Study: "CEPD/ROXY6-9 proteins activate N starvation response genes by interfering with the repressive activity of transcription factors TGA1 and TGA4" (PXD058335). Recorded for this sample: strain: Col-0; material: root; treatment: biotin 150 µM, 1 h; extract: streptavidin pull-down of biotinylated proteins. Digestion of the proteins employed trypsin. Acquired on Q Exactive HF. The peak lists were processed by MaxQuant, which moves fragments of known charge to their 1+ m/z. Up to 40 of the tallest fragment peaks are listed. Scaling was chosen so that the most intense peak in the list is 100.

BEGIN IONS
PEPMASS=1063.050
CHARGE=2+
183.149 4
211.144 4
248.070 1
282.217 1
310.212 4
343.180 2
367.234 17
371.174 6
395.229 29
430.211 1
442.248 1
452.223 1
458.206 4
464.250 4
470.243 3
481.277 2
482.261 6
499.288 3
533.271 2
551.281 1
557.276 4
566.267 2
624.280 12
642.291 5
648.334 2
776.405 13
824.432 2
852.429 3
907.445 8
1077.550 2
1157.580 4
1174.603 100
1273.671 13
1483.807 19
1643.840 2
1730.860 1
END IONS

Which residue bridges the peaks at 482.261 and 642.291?
The difference is 160.030, which corresponds to cysteine (C) with carbamidomethylation, residue mass 160.031.

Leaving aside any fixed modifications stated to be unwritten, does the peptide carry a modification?
Yes. Present: cyclisation to pyroglutamate on the N-terminus and carbamidomethylation on C6.

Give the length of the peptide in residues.
Number of residues: 19.

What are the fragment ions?
y3 +NYR (452.223) | y4 +N (566.267) | y6 +PI (776.405) | y7 +M (907.445) | y9 +GI (1077.550) | y10 +P (1174.603) | y11 +V (1273.671) | y13 +PI (1483.807) | y14 +C[+57.0215] (1643.840) | y15 +S (1730.860) | b4 (395.229) | b5 +S (482.261) | b6 +C[+57.0215] (642.291) | b8 +PI (852.429) | y10-NH3 (1157.580) | b5-H2O (464.250) | b6-H2O (624.280) | a4 (367.234) | a8 (824.432) | int. PI-CO (183.149) | int. PI (211.144) | int. SC[+57.0215] (248.070) | int. PIV (310.212) | int. C[+57.0215]PI (371.174) | int. ISC[+57.0215]P (458.206) | int. C[+57.0215]PIV (470.243)

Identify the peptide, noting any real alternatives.
- [-17.0265]-QIGISC[+57.0215]PIVPGIMPINNYR | confident, 99%

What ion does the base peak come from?
m/z 1174.603 represents y10, namely the last 10 residues (PGIMPINNYR), charge 1+.

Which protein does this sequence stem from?
Methylenetetrahydrofolate reductase (NADH) 2 (MTHFR2, O80585), residues 210 to 228.